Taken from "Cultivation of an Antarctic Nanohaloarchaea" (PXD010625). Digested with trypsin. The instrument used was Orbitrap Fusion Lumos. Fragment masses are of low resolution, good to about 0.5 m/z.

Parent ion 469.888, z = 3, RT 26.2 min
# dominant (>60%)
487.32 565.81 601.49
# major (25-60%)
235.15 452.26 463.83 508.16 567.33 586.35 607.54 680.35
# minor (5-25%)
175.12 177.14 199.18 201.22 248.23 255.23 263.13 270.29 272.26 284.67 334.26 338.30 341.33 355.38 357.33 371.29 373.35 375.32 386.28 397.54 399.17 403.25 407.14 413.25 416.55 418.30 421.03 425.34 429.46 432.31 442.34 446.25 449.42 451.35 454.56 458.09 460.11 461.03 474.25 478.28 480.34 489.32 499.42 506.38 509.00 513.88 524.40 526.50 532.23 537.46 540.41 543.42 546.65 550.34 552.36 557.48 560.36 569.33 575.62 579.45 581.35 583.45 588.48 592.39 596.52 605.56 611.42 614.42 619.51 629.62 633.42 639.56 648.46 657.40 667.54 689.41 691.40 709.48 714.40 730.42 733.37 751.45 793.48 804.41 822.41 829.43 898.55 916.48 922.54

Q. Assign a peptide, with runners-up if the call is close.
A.
1. DFASASDGAVTNPR, probability 99%

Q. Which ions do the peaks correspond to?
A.
175.12: y1
235.15: a2
255.23: y2-NH3
263.13: b2
272.26: y2
334.26: b3
386.28: y3
452.26: b10-H2O^2+
474.25: b5-H2O
487.32: y4
586.35: y5
657.40: y6
714.40: y7
822.41: b9
829.43: y8
916.48: y9